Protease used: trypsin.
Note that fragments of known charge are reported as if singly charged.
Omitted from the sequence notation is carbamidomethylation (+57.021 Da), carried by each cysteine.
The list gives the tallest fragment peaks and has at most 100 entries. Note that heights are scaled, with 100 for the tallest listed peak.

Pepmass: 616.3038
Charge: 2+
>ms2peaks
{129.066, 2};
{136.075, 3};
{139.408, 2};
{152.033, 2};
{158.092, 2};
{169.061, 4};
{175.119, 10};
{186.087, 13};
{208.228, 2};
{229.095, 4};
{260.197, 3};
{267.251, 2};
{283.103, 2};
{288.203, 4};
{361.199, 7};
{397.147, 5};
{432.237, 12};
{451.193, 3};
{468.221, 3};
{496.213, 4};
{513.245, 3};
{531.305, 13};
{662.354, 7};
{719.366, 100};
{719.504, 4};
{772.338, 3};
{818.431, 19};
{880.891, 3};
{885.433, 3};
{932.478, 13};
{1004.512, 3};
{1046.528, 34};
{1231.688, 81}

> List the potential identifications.
GQNNVGMVAWR
Confidence in the match: 99%

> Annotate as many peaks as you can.
158.092 [a2]; 169.061 [b2-NH3]; 175.119 [y1]; 186.087 [b2]; 229.095 [internal-NN]; 283.103 [b3-NH3]; 361.199 [y2]; 397.147 [b4-NH3]; 432.237 [y3]; 496.213 [b5-NH3]; 513.245 [b5]; 531.305 [y4]; 662.354 [y5]; 719.366 [y6]; 818.431 [y7]; 932.478 [y8]; 1046.528 [y9]

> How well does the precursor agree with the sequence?
With a calculated m/z of 616.3037, the error comes to +0.2 ppm.